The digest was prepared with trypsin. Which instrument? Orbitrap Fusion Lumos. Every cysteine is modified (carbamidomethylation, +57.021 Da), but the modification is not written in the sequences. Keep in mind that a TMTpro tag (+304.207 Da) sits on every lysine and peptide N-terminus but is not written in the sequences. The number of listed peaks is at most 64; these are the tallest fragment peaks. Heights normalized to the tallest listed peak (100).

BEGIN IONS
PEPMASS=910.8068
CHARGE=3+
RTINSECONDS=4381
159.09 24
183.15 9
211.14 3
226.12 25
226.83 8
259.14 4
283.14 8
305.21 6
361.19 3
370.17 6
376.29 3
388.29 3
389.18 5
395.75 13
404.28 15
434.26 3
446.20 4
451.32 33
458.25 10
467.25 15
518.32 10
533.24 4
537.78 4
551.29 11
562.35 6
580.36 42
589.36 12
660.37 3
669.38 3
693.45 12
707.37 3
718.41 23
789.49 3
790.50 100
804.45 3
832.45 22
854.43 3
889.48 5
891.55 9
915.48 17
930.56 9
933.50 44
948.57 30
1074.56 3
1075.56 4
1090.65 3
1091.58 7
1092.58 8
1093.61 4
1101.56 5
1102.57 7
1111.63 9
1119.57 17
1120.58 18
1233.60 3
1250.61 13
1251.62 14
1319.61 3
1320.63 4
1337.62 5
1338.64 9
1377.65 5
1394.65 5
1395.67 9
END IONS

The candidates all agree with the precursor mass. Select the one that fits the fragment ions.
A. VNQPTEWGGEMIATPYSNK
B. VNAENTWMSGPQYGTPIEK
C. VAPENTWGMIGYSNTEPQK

Option B, VNAENTWMSGPQYGTPIEK.

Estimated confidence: 99%
Peak labels: y1 +K = 451.32, y2 +E = 580.36, y3 +I = 693.45, y4 +P = 790.50, y4^2 = 395.75, y5 +T = 891.55, y6 +G = 948.57, y7 +Y = 1111.63, b1 +V = 404.28, b2 +N = 518.32, b3 +A = 589.36, b4 +E = 718.41, b5 +N = 832.45, b6 +T = 933.50, b7 +W = 1119.57, b8 +M = 1250.61, y2-H2O = 562.35, y6-H2O = 930.56, b6-H2O = 915.48, b7-H2O = 1101.56, b8-NH3 = 1233.60, b9-NH3 = 1320.63, b10-NH3 = 1377.65, a1 = 376.29, a5 = 804.45, a7 = 1091.58, int. PI-CO = 183.15, int. PI = 211.14, int. PQ = 226.12, int. GPQ = 283.14, int. SGPQ = 370.17, int. PQY = 389.18, int. GPQY = 446.20, imm. W = 159.09, tag ion = 305.21, a7 iso1 = 1092.58, b7-H2O iso1 = 1102.57, b7 iso1 = 1120.58, b8 iso1 = 1251.62